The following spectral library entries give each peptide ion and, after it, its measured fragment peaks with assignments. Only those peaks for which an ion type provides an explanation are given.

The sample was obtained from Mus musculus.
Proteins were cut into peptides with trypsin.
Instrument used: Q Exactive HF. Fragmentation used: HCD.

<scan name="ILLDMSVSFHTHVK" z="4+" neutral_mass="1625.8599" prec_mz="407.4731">
<m_z>199.18 147.11 201.12 120.08 227.18 129.10 104.05 159.11 428.23 130.09 110.07 855.45 455.29 621.35 311.18 229.12 484.29 342.20 477.76 187.11 384.71 246.18 302.17 521.28 419.22 383.24 219.08 239.11 512.28 768.42 247.08</m_z>
<rel_int>100 99 95 91 69 60 59 56 56 41 39 37 34 27 27 26 26 25 22 22 17 16 15 14 14 12 11 7 6 6 6</rel_int>
<label>"a2" "y1" "int. LD-CO" "immonium F" "b2" "y1-H2O" "immonium M" "int. SV-CO" "y7^2" "y1-NH3" "immonium H" "y7" "b4" "y5" "y5^2" "int. LD" "y4" "int. LLD" "y8^2" "int. SV" "y6^2" "y2" "y5-H2O^2" "y9^2" "y7-H2O^2" "y3" "int. MS" "int. HT" "y9-H2O^2" "y6" "int. DM"</label>
</scan>
Reliability: very strong, 99%

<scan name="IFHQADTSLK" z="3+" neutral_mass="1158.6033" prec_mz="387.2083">
<m_z>285.13 147.11 129.10 450.23 110.07 130.09 762.40 120.08 523.77 745.37 634.34 448.28 257.14 413.19 260.20 744.39 347.23 563.31 266.12 515.26 398.22 101.07 882.40 233.17</m_z>
<rel_int>100 75 73 72 56 56 45 43 36 33 29 27 25 24 15 13 13 12 12 11 10 9 5 4</rel_int>
<label>"int. FH" "y1" "y1-H2O" "y8^2" "immonium H" "y1-NH3" "y7" "immonium F" "y9^2" "y7-NH3" "y6" "y4" "int. FH-CO" "int. FHQ" "y2" "y7-H2O" "y3" "y5" "int. HQ" "y9-NH3^2" "b3" "immonium Q" "b8-H2O" "a2"</label>
</scan>
Reliability: very strong, 99%

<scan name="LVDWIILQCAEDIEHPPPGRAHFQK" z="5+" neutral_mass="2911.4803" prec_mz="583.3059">
<m_z>567.81 627.35 644.64 1134.62 966.46 185.16 302.11 514.27 415.20 528.28 110.07 740.44 242.15 199.18 519.29 814.92 101.07 147.11 636.34 159.09 120.08 129.10 610.31 879.44 914.96 586.63 486.27 328.19 274.12 213.16 1037.57 1021.98 599.36 227.18 700.87 147.06 102.06 130.09 757.40 175.05</m_z>
<rel_int>100 63 51 46 44 41 40 38 34 34 30 30 29 29 28 26 26 26 26 25 24 23 23 21 21 21 21 21 21 19 18 18 18 16 14 14 14 13 12 10</rel_int>
<label>"y10^2" "b5" "y17^3" "y10" "y17^2" "a2" "int. DW" "b4" "int. DWI" "int. DWII" "immonium H" "b6" "int. LQ" "int. II-CO" "y9^2" "y14^2" "immonium Q" "y1" "y11^2" "immonium W" "immonium F" "y1-H2O" "y16^3" "y15^2" "y16^2" "y15^3" "a4" "b3" "int. DW-CO" "b2" "y9" "y18-NH3^2" "a5" "int. II" "y12^2" "int. CA-CO" "immonium E" "y1-NH3" "y13^2" "int. CA"</label>
</scan>
Reliability: very strong, 99%

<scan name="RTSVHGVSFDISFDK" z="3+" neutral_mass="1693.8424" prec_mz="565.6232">
<m_z>110.07 319.67 147.11 129.10 291.16 130.09 444.26 120.08 543.77 958.45 496.24 201.12 369.21 262.14 1114.55 609.33 416.26 412.72 724.35 871.42 581.32 403.72 409.21 638.34 350.14 173.13</m_z>
<rel_int>100 92 69 66 50 48 46 46 41 34 20 19 17 17 17 16 15 15 14 14 14 12 11 11 11 10</rel_int>
<label>"immonium H" "b6^2" "y1" "y1-H2O" "b5^2" "y1-NH3" "b4" "immonium F" "b10^2" "y8" "y4" "int. IS" "b7^2" "y2" "y10" "y5" "a4" "b8^2" "y6" "y7" "b5" "b8-H2O^2" "y3" "b6" "int. SFD" "int. IS-CO"</label>
</scan>
Reliability: very strong, 99%

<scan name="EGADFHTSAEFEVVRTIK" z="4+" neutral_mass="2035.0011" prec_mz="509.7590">
<m_z>120.08 102.06 147.11 110.07 249.12 129.10 715.49 130.09 496.30 169.06 616.41 844.53 593.64 277.12 506.27 285.13 358.25 991.59 260.20 555.30 400.16 639.86 596.34 517.35</m_z>
<rel_int>100 25 24 20 17 17 15 15 13 11 11 9 9 8 7 7 6 6 4 4 4 4 4 4</rel_int>
<label>"immonium F" "a1" "y1" "immonium H" "int. EF-CO" "y1-H2O" "y6" "y1-NH3" "y8^2" "b2-H2O" "y5" "y7" "y15^3" "int. EF" "y13^3" "int. FH" "y6^2" "y8" "y2" "y14^3" "int. DFH" "y11^2" "y10^2" "y4"</label>
</scan>
Reliability: very strong, 99%